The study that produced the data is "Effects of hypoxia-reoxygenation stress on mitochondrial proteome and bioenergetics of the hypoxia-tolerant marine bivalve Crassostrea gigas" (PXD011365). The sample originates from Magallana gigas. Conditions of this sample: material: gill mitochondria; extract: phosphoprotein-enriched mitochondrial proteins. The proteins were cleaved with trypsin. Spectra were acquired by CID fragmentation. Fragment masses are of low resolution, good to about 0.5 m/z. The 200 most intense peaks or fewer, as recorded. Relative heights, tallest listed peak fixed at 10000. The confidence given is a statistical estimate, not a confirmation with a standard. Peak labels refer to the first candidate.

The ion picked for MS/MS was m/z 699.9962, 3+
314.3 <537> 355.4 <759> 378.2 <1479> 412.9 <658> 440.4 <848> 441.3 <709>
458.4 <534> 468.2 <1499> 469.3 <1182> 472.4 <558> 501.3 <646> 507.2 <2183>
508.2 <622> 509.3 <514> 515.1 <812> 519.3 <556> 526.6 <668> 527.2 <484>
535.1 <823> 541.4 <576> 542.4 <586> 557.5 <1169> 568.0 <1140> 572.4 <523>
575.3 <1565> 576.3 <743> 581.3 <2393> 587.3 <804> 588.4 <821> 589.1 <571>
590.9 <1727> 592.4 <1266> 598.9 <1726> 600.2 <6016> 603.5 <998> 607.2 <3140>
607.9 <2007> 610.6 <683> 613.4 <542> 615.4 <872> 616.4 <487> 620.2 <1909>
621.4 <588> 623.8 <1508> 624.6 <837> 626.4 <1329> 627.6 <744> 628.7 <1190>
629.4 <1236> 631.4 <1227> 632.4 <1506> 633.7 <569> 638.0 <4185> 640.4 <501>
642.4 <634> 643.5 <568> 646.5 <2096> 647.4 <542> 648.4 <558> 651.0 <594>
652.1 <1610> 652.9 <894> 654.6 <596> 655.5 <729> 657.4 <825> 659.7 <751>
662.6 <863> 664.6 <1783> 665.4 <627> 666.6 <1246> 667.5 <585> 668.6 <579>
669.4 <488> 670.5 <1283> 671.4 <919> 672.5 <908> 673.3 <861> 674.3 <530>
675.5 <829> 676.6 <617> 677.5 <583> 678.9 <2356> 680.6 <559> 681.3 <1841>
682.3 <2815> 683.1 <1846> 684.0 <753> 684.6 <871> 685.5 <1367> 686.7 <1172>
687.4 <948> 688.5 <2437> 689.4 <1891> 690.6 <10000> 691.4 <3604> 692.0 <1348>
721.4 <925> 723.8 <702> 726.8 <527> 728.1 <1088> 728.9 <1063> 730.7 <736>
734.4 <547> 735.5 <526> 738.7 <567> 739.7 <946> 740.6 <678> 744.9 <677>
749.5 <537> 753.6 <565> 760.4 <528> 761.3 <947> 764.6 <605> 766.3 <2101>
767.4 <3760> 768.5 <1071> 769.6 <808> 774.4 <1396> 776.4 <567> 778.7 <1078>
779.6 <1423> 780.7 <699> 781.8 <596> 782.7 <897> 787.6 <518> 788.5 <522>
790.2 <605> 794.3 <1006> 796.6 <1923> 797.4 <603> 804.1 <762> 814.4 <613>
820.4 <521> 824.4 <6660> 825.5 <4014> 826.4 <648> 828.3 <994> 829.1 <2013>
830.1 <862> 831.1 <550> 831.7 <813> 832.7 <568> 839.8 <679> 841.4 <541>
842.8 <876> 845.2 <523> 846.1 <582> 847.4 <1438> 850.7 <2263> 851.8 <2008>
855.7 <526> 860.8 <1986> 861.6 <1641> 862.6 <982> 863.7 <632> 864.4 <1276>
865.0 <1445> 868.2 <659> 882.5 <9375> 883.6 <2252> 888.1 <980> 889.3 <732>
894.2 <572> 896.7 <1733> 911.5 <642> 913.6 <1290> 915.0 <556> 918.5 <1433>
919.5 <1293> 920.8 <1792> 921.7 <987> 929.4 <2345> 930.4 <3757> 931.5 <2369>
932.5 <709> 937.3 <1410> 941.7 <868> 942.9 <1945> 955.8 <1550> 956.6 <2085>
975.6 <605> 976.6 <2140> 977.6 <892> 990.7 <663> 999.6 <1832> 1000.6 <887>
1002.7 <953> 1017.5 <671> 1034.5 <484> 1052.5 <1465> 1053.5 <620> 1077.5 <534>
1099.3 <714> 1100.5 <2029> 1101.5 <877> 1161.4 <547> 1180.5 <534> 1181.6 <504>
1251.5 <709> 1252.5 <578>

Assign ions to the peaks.
y3+ = 378.2, y4+ = 507.2, y5+ = 620.2, y6+ = 767.4, y7+ = 824.4, y8+ = 937.3, y9+ = 1052.5, y11+ = 1180.5, y11++ = 590.9, y12+ = 1251.5, y12++ = 626.4, y16++ = 865.0, y17++ = 913.6, b6+ = 587.3, b7+ = 734.4, b8+ = 847.4, b9+ = 918.5, b10+ = 975.6, b12++ = 581.3, b13++ = 638.0, b14++ = 666.6, b16++ = 796.6, b18++ = 896.7, b19++ = 976.6, y4+ M+1 = 508.2, y5+ M+1 = 621.4, y6+ M+1 = 768.5, y7+ M+1 = 825.5, y9+ M+1 = 1053.5, y11+ M+1 = 1181.6, y12+ M+1 = 1252.5

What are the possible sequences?
SGKPGC(cam)FIAGADIGM(ox)LEAC(cam)K (confident, 99%)

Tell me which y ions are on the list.
y3, y4, y5, y6, y7, y8, y9, y11, y12, y16 and y17.

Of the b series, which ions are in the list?
b6, b7, b8, b9, b10, b12, b13, b14, b16, b18 and b19.